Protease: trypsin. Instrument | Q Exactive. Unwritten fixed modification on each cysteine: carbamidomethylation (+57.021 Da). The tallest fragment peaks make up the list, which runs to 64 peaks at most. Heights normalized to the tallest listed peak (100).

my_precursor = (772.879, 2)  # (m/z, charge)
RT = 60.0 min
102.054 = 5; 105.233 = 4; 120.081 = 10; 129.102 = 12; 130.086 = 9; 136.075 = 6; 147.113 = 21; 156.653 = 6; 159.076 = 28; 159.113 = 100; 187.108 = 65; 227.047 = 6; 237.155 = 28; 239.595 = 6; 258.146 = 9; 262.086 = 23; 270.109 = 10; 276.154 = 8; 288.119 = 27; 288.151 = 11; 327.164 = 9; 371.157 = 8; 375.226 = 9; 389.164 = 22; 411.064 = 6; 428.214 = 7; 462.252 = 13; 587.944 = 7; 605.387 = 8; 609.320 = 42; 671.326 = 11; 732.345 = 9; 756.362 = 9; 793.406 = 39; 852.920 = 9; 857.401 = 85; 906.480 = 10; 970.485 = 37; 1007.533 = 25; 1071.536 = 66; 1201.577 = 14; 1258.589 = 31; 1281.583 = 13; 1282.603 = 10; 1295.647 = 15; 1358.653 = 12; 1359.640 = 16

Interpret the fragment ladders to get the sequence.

The 2+ precursor ion, m/z 772.879, has neutral mass 1543.743 Da.

With water plus a proton (19.018) as the starting point, the y ladder from the C-terminus reads:
y1 147.113: +128.095 = K
y2 276.154: +129.041 = E
y3 375.226: +99.072 = V
y4 462.252: +87.026 = S
y5 609.320: +147.068 = F
y6 756.362: +147.042 = M(+15.99)
y7 857.401: +101.039 = T
y8 970.485: +113.084 = L/I
y9 1071.536: +101.051 = T
y? 1358.653: +287.117 = a gap consistent with T + W
Beyond the last y ion, up to the whole peptide (MH+): 186.10 = a gap consistent with W, or S + V

b series from the N-terminal end, starting value H+ (1.007):
b2 187.108: +186.101 = a gap consistent with S + V
b3 288.151: +101.043 = T

Given the precursor mass, the b ion at 288.151 and the y ion at 1071.536 break bonds that are 186.07 apart: a gap consistent with W, or A + D, or E + G

Result: (186.101 Da)T(186.07 Da)TLTM[+15.9949]FSVEK, incomplete where a mass is shown. Any L could be I.

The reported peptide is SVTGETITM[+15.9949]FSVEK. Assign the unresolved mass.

The gap of 186.101 is SV, calculated 186.100.
The gap of 186.07 is GE, calculated 186.064.
The peptide's calculated mass is 1543.744 Da.

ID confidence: 99%
What each peak is:
102.054 imm(E)
120.081 imm(F)
129.102 y1-H2O
130.086 y1-NH3
147.113 y1
159.076 internal TG
159.113 a2
187.108 b2
258.146 y2-H2O
270.109 internal TGE-H2O
276.154 y2
288.119 internal TGE
288.151 b3
327.164 b4-H2O
375.226 y3
389.164 internal TGET
462.252 y4
609.320 y5
671.326 y12-NH3++
756.362 y6
793.406 y7-CH4SO
857.401 y7
970.485 y8
1007.533 y9-CH4SO
1071.536 y9
1358.653 y12